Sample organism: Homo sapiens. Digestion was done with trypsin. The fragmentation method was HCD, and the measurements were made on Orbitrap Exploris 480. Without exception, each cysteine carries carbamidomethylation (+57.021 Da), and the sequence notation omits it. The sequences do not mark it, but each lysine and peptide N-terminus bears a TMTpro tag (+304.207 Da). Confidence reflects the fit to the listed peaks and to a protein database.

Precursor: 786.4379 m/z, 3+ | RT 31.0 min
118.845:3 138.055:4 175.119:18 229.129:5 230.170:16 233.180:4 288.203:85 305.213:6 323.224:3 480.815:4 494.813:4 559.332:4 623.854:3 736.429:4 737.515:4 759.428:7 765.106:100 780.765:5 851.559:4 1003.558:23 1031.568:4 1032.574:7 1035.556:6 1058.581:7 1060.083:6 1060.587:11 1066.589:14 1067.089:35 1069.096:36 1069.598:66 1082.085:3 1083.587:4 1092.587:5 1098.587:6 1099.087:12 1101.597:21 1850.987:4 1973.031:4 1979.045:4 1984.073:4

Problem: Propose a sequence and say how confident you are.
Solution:
1. KNHEEEM[+15.9949]KDLR | very strong, 99%

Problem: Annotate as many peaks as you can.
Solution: 765.106 p-64^3+; 288.203 y2; 175.119 y1; 1035.556 b9^2+; 305.213 tag ion; 780.765 p-17^3+; 1083.587 b10-17^2+; 559.332 b4^2+; 851.559 b2; 494.813 b3^2+; 737.515 b1; 623.854 b5^2+

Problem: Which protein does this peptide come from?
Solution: Keratin, type I cytoskeletal 10 (KRT10, P13645), residues 285 to 295.

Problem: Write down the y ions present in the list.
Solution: y1 and y2.

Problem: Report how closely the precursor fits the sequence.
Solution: Using the theoretical m/z of 786.4403, one obtains an error of -3.0 ppm.

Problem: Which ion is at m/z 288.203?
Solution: You are looking at y2 at m/z 288.203, which corresponds to the last 2 residues (LR), charge 1+.